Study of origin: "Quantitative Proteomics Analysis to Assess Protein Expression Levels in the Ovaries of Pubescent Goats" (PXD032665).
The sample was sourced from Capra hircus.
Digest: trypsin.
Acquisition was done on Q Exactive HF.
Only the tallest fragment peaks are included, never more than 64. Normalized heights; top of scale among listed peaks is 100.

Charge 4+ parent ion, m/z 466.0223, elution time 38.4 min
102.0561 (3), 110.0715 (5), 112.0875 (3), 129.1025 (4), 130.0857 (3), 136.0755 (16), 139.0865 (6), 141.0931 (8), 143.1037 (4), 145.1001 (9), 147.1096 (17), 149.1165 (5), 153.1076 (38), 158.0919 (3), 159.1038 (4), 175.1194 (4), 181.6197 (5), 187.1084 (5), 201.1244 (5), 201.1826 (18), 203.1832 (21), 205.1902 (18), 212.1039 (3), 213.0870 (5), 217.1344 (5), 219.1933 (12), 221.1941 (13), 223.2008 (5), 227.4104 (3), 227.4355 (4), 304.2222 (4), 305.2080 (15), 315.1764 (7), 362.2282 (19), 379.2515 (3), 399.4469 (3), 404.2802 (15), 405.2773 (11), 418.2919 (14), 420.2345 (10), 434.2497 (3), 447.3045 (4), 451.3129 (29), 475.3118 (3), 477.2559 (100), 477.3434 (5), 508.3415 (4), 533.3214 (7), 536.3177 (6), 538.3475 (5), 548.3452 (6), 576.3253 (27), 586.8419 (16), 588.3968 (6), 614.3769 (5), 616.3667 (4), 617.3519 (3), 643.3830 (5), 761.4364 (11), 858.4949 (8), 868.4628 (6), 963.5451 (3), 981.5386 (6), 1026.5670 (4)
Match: (+304.21)-GDVLTGRPFYK(+304.21) - 0.99
PTMs: an iTRAQ 8-plex tag on the N-terminus and an iTRAQ 8-plex tag on K11 | Formula: C72[13C]14H137N21[15N]2O22 | Precursor mass error: -6.3 ppm | Explained intensity: 43% | Observed mass: 1860.060 Da | Residues the ladder does not order: G6-R7
Explained peaks:
477.2559 → b2
451.3129 → y1
576.3253 → b3
362.2282 → b1
136.0755 → imm. Y
586.8419 → y7²⁺
305.2080 → whole tag
761.4364 → y3
858.4949 → y4
315.1764 → int TGR
548.3452 → a3
536.3177 → y6²⁺
643.3830 → y8²⁺
614.3769 → y2
112.0875 → imm. R-NH3